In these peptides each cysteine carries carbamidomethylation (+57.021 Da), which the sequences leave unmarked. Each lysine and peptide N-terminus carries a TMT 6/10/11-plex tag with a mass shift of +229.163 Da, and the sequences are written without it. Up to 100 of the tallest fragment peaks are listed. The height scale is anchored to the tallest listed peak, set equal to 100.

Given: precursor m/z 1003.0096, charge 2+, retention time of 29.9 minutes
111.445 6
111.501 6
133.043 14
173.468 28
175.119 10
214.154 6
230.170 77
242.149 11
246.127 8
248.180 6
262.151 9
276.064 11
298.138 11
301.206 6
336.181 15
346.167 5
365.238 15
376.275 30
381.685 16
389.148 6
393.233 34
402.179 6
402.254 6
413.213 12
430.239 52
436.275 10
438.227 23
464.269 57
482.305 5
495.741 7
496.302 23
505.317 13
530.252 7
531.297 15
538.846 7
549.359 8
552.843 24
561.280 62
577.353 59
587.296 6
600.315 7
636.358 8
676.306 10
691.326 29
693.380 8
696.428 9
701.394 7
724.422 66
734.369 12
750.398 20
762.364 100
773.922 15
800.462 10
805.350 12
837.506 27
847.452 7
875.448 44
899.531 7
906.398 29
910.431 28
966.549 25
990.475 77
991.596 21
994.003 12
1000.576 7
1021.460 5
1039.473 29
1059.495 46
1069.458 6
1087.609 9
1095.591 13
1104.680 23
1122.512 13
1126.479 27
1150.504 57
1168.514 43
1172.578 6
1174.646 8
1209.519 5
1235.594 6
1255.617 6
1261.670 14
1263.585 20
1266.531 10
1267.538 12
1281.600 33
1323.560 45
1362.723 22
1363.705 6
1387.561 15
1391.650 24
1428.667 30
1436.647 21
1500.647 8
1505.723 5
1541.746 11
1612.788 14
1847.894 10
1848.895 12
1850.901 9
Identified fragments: intact tag 230.170, b4 724.422, b3 577.353, b2 464.269, y8-H2O 1150.504, y8 1168.514, b1 393.233, y9 1281.600, y10 1428.667, y1 376.275, y7 1039.473, y6 910.431, b5 837.506, b6 966.549, y5 750.398, y9-H2O 1263.585, a1 365.238, y12 1612.788, imm. C(cam) 133.043, b7 1095.591, y2 505.317, prec-H2O++ 994.003, y11 1541.746, a2 436.275, a4 696.428, y4 693.380, a3 549.359, y3 636.358, b8 1255.617, y7-H2O 1021.460
ID: YALFIEECGGMEK
Conf.: near certain
Modifications: only the fixed ones
Chemical formula: C84[13C]8H143N17[15N]2O26S2
Mass error: -2.8 ppm
Share of listed intensity explained: 40%
Bonds covered: 12 of 12
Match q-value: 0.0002
Protein match: Importin subunit alpha (CTHT_0052900, G0SDT2)
Precursor neutral mass: 2004.005 Da
Probably mixed in: EKGFAIPACNVTSSSTVVAALEAAR, 3+, precursor 1003.21. Ions: y1 175.119, y7 701.394, y8 800.462, y9 899.531, b5 991.596, y10 1000.576, y11 1087.609, b6 1104.680, y12 1174.646, y13 1261.670, y14 1362.723

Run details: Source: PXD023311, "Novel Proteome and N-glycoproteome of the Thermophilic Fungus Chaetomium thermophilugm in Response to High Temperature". Source organism: Thermochaetoides thermophila. Sample conditions: strain: CGMCC 3.17990; material: mycelium; medium: CCM medium; time: 3 days growth; temperature: 30, 50 and 55 °C mixed in one TMT set; fraction: 15. The protease used was trypsin. The instrument was Q Exactive Plus, and the fragmentation method was HCD.